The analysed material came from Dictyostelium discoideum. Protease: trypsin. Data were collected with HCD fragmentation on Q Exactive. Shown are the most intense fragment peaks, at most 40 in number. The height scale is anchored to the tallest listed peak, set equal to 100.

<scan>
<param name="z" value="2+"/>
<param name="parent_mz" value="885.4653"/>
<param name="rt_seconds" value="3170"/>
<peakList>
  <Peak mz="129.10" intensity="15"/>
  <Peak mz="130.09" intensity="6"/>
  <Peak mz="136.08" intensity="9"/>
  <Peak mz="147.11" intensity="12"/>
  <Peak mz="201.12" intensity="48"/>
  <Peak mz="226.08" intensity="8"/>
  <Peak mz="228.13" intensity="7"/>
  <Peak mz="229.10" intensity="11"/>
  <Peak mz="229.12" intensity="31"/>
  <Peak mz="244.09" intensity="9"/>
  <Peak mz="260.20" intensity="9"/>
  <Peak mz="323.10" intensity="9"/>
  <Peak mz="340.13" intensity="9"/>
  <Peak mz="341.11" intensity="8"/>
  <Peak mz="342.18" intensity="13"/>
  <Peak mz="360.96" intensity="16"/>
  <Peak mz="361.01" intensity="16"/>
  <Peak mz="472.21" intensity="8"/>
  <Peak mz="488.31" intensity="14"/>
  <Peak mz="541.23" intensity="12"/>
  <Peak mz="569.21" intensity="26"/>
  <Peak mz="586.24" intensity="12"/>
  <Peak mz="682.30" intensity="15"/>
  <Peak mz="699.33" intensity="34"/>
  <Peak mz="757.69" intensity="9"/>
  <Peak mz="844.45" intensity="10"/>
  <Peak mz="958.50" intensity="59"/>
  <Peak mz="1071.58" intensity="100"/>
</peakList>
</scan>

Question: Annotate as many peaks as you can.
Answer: y1 +K (147.11), y2 +I (260.20), y4 +DI (488.31), y7 +NNQ (844.45), y8 +N (958.50), y9 +I (1071.58), b2 +DL (229.12), b4 +EN (472.21), b5 +N (586.24), b6 +I (699.33), y1-H2O (129.10), y1-NH3 (130.09), b5-NH3 (569.21), b6-NH3 (682.30), a2 (201.12), internal-EN-H2O (226.08), internal-NI (228.13), internal-NN (229.10), internal-EN (244.09), internal-NNI (342.18)

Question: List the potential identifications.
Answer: DLENNIINNNQDIIK
Confidence: 0.99

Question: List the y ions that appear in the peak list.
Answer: y1, y2, y4, y7, y8 and y9.

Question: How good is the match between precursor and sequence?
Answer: The expected m/z is 885.4550, making the error +11.6 ppm.